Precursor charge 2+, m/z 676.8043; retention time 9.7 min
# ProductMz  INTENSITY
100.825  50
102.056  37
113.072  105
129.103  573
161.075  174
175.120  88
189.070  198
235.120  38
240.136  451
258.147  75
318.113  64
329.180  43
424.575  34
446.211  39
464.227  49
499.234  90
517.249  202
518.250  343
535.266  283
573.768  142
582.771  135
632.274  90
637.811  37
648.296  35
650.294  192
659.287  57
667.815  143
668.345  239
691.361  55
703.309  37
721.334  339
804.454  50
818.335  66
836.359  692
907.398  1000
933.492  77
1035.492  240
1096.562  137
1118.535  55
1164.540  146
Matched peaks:
175.120 y1
464.227 y4
535.266 y5
650.294 y6
721.334 y7
836.359 y8
907.398 y9
1035.492 y10
518.250 y10(2+)
1164.540 y11
582.771 y11(2+)
648.296 y12(2+)
189.070 b2
318.113 b3
446.211 b4
517.249 b5
632.274 b6
703.309 b7
818.335 b8
573.768 y11-H2O(2+)
499.234 b5-H2O
161.075 a2
240.136 internal-EK-H2O
258.147 internal-EK
102.056 E immonium
Top candidate: GMEKADADAMASR - 0.99
Formula: C52H89N17O21S2
Monoisotopic mass: 1351.5860 Da
Cleavages seen: 10 of 12
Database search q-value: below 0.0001
From protein: Glutamine ABC transporter ATP-binding protein (glnQ, A0A4P6HZS7)
Position in protein: 113-125
Measured neutral mass: 1351.594 Da
Stretches of unproven order: M10-S12

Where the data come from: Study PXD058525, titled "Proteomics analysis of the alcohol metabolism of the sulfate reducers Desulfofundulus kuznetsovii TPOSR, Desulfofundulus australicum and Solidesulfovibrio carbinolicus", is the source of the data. Sample details: material: cells; genotype: wild type; treatment: electron donor: ethanol; dose: 20 mM; medium: sulfate basal medium with cobalt and vitamin B12; time: mid-exponential phase. Enzymatic digestion was performed using trypsin. Tandem mass spectra were obtained on Orbitrap Exploris 480 by means of HCD fragmentation.